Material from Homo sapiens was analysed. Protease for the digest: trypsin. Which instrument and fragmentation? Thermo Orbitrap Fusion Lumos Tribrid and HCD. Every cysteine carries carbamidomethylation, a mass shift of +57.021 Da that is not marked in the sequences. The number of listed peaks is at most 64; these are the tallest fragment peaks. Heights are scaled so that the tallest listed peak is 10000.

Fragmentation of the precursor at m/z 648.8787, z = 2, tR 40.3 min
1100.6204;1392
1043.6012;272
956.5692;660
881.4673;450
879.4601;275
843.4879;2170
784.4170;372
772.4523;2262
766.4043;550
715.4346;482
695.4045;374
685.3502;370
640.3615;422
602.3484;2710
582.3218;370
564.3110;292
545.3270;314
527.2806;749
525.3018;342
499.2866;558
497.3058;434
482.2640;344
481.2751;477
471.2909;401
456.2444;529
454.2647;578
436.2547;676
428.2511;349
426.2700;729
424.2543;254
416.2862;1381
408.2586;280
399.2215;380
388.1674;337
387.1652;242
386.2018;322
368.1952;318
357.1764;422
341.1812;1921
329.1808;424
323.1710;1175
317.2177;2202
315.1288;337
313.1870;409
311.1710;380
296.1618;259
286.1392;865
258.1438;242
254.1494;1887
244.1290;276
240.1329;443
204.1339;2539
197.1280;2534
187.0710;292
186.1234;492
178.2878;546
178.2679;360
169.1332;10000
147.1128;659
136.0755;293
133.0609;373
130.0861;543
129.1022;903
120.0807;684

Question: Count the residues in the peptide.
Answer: Number of residues: 14.

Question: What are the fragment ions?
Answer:
129.1022: y1-18
130.0861: y1-17
147.1128: y1
169.1332: a2
186.1234: y2-18
187.0710: GE internal
197.1280: b2
204.1339: y2
240.1329: GSL-18 internal
244.1290: VGS internal
254.1494: b3
258.1438: GSL internal
286.1392: GEV internal
313.1870: a4
317.2177: y3
323.1710: b4-18
329.1808: GSLA internal
341.1812: b4
357.1764: GIGE internal
399.2215: IGEV internal
416.2862: y4
426.2700: a5
436.2547: b5-18
454.2647: b5
497.3058: a6
525.3018: b6
545.3270: y5
564.3110: b7-18
582.3218: b7
602.3484: y6
640.3615: precursor-17^2+
695.4045: b8
715.4346: y7
772.4523: y8
843.4879: y9
881.4673: b10
956.5692: y10
1043.6012: y11
1100.6204: y12

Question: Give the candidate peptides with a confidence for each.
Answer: PVGSLAGIGEVLGK
ID confidence: 99%

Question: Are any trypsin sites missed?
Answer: No site was missed.

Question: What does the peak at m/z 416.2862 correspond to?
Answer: The identity of the m/z 416.2862 peak is y4: the last 4 residues (VLGK), charge 1+.

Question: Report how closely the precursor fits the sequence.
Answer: Calc. m/z 648.8797, error -1.6 ppm.

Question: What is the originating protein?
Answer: Barrier-to-autointegration factor (BANF1, O75531), residues 19 to 32.